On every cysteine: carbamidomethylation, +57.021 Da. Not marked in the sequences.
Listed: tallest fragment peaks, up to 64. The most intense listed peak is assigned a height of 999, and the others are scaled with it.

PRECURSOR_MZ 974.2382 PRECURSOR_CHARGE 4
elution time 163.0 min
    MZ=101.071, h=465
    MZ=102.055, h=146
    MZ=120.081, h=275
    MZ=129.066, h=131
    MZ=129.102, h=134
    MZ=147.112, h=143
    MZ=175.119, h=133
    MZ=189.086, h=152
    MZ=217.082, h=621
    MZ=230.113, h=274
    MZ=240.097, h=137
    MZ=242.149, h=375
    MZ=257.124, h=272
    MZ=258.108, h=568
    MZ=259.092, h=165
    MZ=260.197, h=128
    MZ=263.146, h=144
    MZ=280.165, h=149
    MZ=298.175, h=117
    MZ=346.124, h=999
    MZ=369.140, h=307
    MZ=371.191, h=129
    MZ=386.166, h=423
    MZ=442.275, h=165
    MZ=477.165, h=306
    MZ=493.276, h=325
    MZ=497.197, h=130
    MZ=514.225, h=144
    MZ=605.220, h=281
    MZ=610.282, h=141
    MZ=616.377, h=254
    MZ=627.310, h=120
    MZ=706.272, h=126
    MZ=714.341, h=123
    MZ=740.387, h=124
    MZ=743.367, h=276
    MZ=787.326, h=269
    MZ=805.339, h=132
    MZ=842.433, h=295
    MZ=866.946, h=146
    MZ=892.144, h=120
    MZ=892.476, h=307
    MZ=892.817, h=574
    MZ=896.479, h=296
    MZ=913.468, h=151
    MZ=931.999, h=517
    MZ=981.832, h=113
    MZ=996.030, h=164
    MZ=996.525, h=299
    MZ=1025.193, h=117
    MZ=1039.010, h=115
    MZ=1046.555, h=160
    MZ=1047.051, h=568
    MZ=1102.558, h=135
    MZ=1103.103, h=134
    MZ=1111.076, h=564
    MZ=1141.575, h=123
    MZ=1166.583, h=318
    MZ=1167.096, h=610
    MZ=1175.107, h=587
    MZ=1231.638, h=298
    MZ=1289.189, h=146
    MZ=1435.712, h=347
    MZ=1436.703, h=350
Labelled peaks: 175.119 = y1 +R; 616.377 = y5; 896.479 = y15++; 931.999 = y16++ +A; 996.030 = y17++ +Q; 1046.555 = y18++ +T; 1111.076 = y19++ +E; 1175.107 = y20++ +Q; 1231.638 = y21++ +L; 217.082 = b2 +SE; 346.124 = b3 +E; 477.165 = b4 +M; 605.220 = b5 +Q; 706.272 = b6 +T; 805.339 = b7 +V; 1102.558 = y19-NH3++; 1166.583 = y20-NH3++; 787.326 = b7-H2O; 189.086 = a2; 371.191 = internal-EQL; 386.166 = internal-QQE; 514.225 = internal-QQEQ; 101.071 = imm Q; 102.055 = imm E; 120.081 = imm F; 996.525 = y17++ iso1; 1047.051 = y18++ iso1
Best match: SEEMQTVQQEQLLQETQALQQSFLSEKDSLLQR with an M+1 precursor (prob. 0.90)
PTMs: none
Formula: C164H270N46O61S
Theoretical neutral mass: 3891.9160 Da
Matched intensity: 52%
From protein: Plectin (PLEC, Q15149)
Precursor neutral mass: 3892.924 Da (M+1 peak)

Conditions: Sample from Homo sapiens. Recorded for this sample: method: strong cation exchange fractionation; extract: strong cation exchange peptide fraction; fraction: SCX fraction 5. Proteins were cut into peptides with trypsin. Fragmentation by HCD.